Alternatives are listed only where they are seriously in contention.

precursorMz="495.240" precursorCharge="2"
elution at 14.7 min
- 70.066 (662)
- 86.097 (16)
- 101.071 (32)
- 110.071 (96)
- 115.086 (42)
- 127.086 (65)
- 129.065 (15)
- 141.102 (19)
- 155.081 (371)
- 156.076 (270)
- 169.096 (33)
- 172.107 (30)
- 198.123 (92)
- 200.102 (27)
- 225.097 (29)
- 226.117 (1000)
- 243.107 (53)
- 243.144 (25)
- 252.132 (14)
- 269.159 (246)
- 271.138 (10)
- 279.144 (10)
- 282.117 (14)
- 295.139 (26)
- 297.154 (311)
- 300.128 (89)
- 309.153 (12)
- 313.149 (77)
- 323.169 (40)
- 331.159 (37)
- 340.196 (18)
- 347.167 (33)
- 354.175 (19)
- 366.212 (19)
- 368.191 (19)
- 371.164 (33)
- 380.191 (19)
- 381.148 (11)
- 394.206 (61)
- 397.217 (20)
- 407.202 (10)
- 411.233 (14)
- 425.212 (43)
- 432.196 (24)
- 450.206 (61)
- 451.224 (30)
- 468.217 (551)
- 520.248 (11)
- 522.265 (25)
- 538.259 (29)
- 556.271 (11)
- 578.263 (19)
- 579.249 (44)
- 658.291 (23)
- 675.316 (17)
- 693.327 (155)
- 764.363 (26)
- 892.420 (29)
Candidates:
1) PGAAPQPAGSH (prob. 99%)
Modifications: none
Chemical formula: C42H64N14O14
Monoisotopic mass: 988.4726 Da
Intensity explained: 92%
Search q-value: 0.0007
Source protein: Cytochrome ubiquinol oxidase subunit I (NITMOv2_3643, A0A0K2GGF2)
Location: 624-634
Organism: Nitrospira moscoviensis
Specificity: one end was not made by the enzyme
What each peak is:
- y(1), 156.076
- y(2), 243.107
- y(3), 300.128
- y(4), 371.164
- y(5), 468.217
- y(7), 693.327
- y(7)++, 347.167
- y(8), 764.363
- y(10), 892.420
- b(2), 155.081
- b(3), 226.117
- b(4), 297.154
- b(5), 394.206
- b(6), 522.265
- y(2)-H2O, 225.097
- y(3)-H2O, 282.117
- y(5)-H2O, 450.206
- y(6)-H2O, 578.263
- y(6)-NH3, 579.249
- y(7)-H2O, 675.316
- b(4)-H2O, 279.144
- a(2), 127.086
- a(3), 198.123
- a(4), 269.159
- a(5), 366.212
- internal GA, 129.065
- internal AP-CO, 141.102
- internal AP, 169.096
- internal GAA, 200.102
- internal PAGS, 313.149
- internal PQP, 323.169
- internal QPAG, 354.175
- internal AAPQ, 368.191
- internal PQPAG, 451.224
- internal PQPAGS, 538.259
- P immonium, 70.066
- Q immonium, 101.071
- H immonium, 110.071

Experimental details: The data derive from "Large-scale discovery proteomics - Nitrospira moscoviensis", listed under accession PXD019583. Sample source (organism): Nitrospira moscoviensis. Sample conditions: run type: fraction series; strain: M-1; genome: NZ_CP011801.1; material: cells; medium: NOB mineral salts medium with nitrite; setting: membrane bioreactor, steady state; extract: soluble protein fraction, high pH reversed-phase fractionated; fraction: high pH fraction 2. Digested with trypsin. The peptides were measured on Q Exactive.